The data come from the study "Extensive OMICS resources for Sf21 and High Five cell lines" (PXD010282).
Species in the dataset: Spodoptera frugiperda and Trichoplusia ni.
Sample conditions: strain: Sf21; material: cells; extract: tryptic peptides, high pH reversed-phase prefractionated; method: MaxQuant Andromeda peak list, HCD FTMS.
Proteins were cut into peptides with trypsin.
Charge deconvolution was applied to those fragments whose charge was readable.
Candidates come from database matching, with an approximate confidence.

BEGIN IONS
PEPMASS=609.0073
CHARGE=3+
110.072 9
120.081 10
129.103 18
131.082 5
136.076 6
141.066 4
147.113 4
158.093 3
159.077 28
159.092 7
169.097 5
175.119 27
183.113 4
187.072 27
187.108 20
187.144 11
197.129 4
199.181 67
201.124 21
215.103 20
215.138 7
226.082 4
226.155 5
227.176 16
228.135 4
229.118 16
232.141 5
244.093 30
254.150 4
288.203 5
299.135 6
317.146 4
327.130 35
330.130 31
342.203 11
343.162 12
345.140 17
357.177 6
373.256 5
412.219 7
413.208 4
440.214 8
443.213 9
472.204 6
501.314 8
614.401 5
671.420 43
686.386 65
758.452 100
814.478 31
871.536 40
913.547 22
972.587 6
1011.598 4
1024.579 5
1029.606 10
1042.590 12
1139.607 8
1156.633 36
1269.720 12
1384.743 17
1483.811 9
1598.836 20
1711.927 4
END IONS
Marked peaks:
158.093  y1-NH3
175.119  y1
199.181  a2
227.176  b2
330.130  internal DVD
342.203  b3
343.162  internal DIN
357.177  internal INE
373.256  y3
443.213  internal LDVD
472.204  internal DINE
686.386  y6
814.478  y7
913.547  y8
1024.579  y9-H2O
1042.590  y9
1139.607  y10-NH3
1156.633  y10
1269.720  y11
1384.743  y12
1483.811  y13
1598.836  y14
1711.927  y15
Call: LLDVDINEVKPSEVVR
Probability correct: 0.99
Modifications: none
Monoisotopic mass: 1823.9993 Da
Mass error: +0.4 ppm
Share of listed intensity explained: 43%
Bonds covered: 12 of 15
Order taken from the database: P11-E13